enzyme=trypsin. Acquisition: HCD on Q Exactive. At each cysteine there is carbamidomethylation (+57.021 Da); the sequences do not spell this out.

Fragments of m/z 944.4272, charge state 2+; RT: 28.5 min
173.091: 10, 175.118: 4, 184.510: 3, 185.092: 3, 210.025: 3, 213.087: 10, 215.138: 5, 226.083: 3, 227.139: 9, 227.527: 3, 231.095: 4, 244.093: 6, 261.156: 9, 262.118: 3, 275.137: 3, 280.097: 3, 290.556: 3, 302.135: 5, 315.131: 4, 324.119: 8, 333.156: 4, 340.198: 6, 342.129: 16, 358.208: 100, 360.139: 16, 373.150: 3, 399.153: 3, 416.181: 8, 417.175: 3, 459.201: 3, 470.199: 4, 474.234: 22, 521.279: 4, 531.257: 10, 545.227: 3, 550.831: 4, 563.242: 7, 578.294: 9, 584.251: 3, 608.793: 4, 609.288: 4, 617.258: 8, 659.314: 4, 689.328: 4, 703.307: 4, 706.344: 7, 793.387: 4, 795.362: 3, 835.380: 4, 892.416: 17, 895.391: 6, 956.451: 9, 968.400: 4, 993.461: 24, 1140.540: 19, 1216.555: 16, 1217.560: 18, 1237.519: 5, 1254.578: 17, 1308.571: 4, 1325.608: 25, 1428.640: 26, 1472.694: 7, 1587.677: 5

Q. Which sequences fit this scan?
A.
  TAENFANFTGEQGYPGGK	99%

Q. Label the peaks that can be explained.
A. 261.16 (y3); 358.21 (y4); 521.28 (y5); 578.29 (y6); 706.34 (y7); 835.38 (y8); 892.42 (y9); 993.46 (y10); 1140.54 (y11); 1254.58 (y12); 1325.61 (y13); 1472.69 (y14); 173.09 (b2); 302.14 (b3); 416.18 (b4); 563.24 (b5); 895.39 (b8); 340.20 (y4-H2O); 689.33 (y7-NH3); 1308.57 (y13-NH3); 399.15 (b4-NH3); 545.23 (b5-H2O); 617.26 (b6-NH3); 226.08 (int EN-H2O); 244.09 (int EN); 262.12 (int NF); 315.13 (int AEN); 333.16 (int NFA)

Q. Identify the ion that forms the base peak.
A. m/z 358.208, ion y4, the last 4 residues (PGGK), charge 1+.

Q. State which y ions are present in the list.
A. y3, y4, y5, y6, y7, y8, y9, y10, y11, y12, y13 and y14.